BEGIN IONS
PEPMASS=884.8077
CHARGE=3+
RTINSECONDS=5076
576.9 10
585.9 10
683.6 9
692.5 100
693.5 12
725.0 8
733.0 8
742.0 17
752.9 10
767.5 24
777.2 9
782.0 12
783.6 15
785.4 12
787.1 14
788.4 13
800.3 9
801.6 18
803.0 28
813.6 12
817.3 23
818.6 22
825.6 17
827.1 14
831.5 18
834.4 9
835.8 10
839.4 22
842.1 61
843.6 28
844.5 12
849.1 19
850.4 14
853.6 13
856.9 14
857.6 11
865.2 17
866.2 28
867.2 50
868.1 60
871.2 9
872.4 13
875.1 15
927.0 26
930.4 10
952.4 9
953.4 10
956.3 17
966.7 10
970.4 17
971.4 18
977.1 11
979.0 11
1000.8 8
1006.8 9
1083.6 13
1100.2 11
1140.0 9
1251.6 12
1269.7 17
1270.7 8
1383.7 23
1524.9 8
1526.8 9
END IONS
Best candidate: ANSITDVVAVEAVPLDQIDQSLVQK
Estimated probability: 0.90
Runners-up: n/a
Mods: none
Chemical formula: C115H194N30O41
Precursor mass error: -0.2 ppm
Matched intensity: 35%
Backbone bonds with an ion: 9 of 24
Termini: one end was not made by the enzyme
Stretches of unproven order: A1-V8, P14-Q17, D19-L22, V23-K25
Interpreted peaks:
- y7, 817.3
- y8, 930.4
- y12, 1383.7
- y12++, 692.5
- y13++, 742.0
- y14++, 777.2
- y15++, 842.1
- y17++, 927.0
- b8, 800.3
- b9, 871.2
- b10, 970.4
- b12++, 585.9
- b13, 1269.7
- b22++, 1140.0
- b10-H2O, 952.4
- b10-NH3, 953.4
- b12-H2O++, 576.9
- y20++ or b21++, 1083.6
- b13 13C, 1270.7

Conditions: Cleavage enzyme: trypsin. The spectra were recorded with CID fragmentation. MS2 resolution: low (0.5 m/z tolerance).